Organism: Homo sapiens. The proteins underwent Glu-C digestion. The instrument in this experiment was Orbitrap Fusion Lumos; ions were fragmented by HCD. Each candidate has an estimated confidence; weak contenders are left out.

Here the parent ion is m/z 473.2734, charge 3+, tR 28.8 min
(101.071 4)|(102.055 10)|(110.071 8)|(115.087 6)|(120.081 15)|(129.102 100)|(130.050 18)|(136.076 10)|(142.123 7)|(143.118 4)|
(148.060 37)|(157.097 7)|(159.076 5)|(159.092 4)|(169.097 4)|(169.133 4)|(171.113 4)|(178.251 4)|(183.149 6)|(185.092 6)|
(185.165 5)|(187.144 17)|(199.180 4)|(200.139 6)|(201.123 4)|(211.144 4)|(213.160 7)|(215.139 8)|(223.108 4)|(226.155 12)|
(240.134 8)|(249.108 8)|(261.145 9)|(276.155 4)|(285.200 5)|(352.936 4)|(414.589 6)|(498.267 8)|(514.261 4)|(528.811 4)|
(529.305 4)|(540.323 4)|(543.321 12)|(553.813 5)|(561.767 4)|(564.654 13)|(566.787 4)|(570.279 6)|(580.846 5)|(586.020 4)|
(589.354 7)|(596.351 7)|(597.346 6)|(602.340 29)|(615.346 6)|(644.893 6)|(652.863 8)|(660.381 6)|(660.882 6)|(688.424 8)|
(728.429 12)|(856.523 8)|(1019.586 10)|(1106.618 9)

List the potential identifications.
ITPSYKIRPLTE
Chance of being right: 0.99

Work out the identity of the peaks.
- imm(E), 102.055
- y1-H2O, 130.050
- imm(Y), 136.076
- y1, 148.060
- a2, 187.144
- b2, 215.139
- y2, 249.108
- b9++, 528.811
- y9++, 553.813
- y10++, 602.340
- y5, 615.346
- y11++, 652.863
- y6, 728.429
- y7, 856.523
- y8, 1019.586
- y9, 1106.618

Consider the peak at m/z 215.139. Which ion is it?
The ion at m/z 215.139 is b2, corresponding to the first 2 residues (IT), charge 1+.

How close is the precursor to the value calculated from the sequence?
m/z (calc) = 473.2732; error = +0.5 ppm.

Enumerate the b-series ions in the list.
b2 and b9.